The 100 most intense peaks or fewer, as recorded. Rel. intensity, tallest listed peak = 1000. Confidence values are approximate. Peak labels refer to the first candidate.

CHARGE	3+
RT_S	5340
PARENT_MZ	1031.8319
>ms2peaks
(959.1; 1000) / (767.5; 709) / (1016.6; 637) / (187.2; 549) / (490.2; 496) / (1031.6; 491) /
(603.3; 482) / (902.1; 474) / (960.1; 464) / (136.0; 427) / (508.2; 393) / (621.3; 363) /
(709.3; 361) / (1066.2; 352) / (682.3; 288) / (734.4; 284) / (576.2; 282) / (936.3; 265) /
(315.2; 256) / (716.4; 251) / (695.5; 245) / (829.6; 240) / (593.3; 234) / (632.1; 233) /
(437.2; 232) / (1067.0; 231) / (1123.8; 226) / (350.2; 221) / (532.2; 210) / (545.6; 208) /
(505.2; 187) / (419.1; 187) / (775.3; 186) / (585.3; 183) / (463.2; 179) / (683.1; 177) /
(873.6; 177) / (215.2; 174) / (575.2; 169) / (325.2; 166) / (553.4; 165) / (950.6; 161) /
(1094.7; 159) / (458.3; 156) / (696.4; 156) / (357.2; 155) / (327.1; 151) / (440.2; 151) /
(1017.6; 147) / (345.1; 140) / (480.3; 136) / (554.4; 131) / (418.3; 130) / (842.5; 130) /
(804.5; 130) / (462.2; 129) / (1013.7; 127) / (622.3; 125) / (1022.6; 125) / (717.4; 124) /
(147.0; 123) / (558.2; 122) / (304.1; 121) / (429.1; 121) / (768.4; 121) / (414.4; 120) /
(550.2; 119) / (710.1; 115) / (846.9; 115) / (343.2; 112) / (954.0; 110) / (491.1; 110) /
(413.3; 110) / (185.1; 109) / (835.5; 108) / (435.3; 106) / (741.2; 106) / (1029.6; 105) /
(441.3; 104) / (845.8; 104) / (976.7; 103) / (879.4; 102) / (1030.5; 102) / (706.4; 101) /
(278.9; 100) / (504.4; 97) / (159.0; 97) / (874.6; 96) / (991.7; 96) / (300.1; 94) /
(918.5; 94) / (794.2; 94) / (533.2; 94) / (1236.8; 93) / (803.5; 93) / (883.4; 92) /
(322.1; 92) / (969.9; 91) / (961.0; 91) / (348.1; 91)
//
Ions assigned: y6 = 709.3, y14++ = 767.5, y16++ = 873.6, y17++ = 902.1, b2 = 159.0, b3 = 322.1, b4 = 437.2, b5 = 508.2, b6 = 621.3, b7 = 734.4, b4-H2O = 419.1, b5-H2O = 490.2, b6-H2O = 603.3, b7-H2O = 716.4, a5 = 480.3, a6 = 593.3, a7 = 706.4, Y immonium = 136.0, b5-H2O isotope = 491.1, b6 isotope = 622.3, b7-H2O isotope = 717.4
Hits: {"GTYDAILLDVDN[Deamidated]GPDGLTRPANDGLYSNR": "80%", "none of these": "20%"}

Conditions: Species listed for the study: Rhizobium sp. Leaf68 and Sphingomonas sp. Leaf257. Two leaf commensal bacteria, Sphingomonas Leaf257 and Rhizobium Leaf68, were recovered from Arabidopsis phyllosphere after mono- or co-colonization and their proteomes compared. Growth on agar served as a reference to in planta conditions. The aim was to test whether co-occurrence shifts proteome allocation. Cell pellets lysed in urea with sonication, reduced, alkylated, trypsin digested, C18 desalted; analysed by nanoUPLC on Orbitrap Fusion Tribrid, 3% ACN/0.1% FA resolubilization. Peptides were produced with trypsin as the protease. Acquired on Orbitrap Fusion with HCD. Fragment masses are of low resolution, good to about 0.5 m/z.